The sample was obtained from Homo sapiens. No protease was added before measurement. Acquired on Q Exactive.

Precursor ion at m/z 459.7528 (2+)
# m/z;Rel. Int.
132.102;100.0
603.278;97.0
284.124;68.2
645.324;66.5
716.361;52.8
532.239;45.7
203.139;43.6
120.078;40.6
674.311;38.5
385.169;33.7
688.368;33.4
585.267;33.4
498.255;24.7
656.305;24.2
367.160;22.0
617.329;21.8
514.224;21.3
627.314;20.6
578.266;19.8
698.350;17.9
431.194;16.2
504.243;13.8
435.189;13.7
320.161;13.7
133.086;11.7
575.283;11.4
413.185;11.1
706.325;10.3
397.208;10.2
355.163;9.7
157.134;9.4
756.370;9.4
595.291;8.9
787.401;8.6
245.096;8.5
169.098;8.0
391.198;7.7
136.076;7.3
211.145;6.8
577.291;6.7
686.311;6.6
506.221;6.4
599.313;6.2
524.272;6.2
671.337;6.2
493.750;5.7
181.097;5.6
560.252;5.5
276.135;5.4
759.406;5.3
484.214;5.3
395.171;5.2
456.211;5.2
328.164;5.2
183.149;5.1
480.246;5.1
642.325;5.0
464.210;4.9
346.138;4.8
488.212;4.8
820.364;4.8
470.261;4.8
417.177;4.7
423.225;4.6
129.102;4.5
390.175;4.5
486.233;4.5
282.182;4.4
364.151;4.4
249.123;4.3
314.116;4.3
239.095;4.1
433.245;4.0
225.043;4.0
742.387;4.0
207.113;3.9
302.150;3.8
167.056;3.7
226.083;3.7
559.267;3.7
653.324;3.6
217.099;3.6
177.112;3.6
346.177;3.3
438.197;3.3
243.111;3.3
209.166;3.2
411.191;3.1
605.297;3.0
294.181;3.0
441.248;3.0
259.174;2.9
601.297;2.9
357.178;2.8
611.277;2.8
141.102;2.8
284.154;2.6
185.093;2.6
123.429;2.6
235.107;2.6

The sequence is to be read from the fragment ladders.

The precursor ion (m/z 459.7528, charge 2+) has a neutral mass of 917.491 Da.

b fragments, read from the N-terminus, starting with one proton (1.007):
b2 211.145: +210.138 = tentatively L/I + P, order unknown
b3 282.182: +71.037 = A
b4 397.208: +115.026 = D
b5 498.255: +101.047 = T
b6 645.324: +147.069 = F
b7 716.361: +71.037 = A
b8 787.401: +71.040 = A
From: last b ion; to: whole peptide (MH+ - H2O); difference: 113.09 = L/I

These steps get as far as (210.138 Da)ADTFAAL, leaving the gaps open. L = Leu or Ile.

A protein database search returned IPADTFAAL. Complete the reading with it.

210.138: IP, 210.137 by calculation
The whole peptide comes to 917.486 Da, against 917.491 measured.

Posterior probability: 99%
Annotation: y1 = 132.102 | a2 = 183.149 | y2 = 203.139 | b2 = 211.145 | b3 = 282.182 | internal-PAD = 284.124 | internal-TFA-H2O = 302.150 | internal-TFA = 320.161 | internal-DTF-H2O = 346.138 | internal-DTF = 364.151 | internal-PADT = 385.169 | internal-TFAA = 391.198 | b4 = 397.208 | internal-ADTF = 435.189 | a5 = 470.261 | b5-H2O = 480.246 | b5 = 498.255 | internal-PADTF = 532.239 | internal-PADTFA = 603.278 | a6 = 617.329 | b6-H2O = 627.314 | b6 = 645.324 | a7 = 688.368 | b7-H2O = 698.350 | b7 = 716.361 | a8 = 759.406 | b8 = 787.401